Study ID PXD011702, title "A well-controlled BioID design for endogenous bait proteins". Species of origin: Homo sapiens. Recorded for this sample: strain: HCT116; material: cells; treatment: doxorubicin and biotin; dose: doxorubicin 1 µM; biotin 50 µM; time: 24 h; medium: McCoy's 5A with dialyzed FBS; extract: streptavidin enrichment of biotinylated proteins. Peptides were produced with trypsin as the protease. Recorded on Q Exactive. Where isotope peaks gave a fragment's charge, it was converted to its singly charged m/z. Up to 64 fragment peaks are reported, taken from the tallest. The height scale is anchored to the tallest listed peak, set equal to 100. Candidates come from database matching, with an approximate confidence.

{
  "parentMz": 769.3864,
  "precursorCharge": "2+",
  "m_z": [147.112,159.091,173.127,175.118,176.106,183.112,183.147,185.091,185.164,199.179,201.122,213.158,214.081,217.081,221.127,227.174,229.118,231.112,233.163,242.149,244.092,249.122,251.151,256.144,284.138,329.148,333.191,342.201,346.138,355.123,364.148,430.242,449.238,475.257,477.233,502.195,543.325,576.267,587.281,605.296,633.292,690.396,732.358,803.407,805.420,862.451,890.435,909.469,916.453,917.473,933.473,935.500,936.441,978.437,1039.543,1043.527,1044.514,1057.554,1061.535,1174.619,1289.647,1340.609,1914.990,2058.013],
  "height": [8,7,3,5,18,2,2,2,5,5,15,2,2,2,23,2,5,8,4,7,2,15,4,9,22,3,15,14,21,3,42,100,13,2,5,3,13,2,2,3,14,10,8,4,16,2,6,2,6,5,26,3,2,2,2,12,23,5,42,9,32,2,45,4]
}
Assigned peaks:
- 147.112: y1 +K
- 333.191: y2 +W
- 430.242: y3 +P
- 543.325: y4 +L
- 690.396: y5 +F
- 805.420: y6 +D
- 933.473: y7 +Q
- 1061.535: y8 +Q
- 1174.619: y9 +I
- 1289.647: y10 +D
- 249.122: b2 +FT
- 364.148: b3 +D
- 477.233: b4 +I
- 605.296: b5 +Q
- 916.453: y7-NH3
- 1043.527: y8-H2O
- 1044.514: y8-NH3
- 231.112: b2-H2O
- 346.138: b3-H2O
- 587.281: b5-H2O
- 221.127: a2
- 449.238: a4
- 201.122: internal DI-CO
- 217.081: internal TD
- 229.118: internal DI
- 242.149: internal IQ
- 244.092: internal QD
- 256.144: internal PW-CO
- 284.138: internal PW
- 159.091: imm W
Candidate: FTDIQQDFLPWK
Confidence: 0.99
Modifications: none
Monoisotopic mass: 1536.7613 Da
Bond coverage: 10 of 11
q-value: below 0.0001
Protein match: Metastasis-associated protein MTA1 (MTA1, Q13330)
Position in protein: 307-318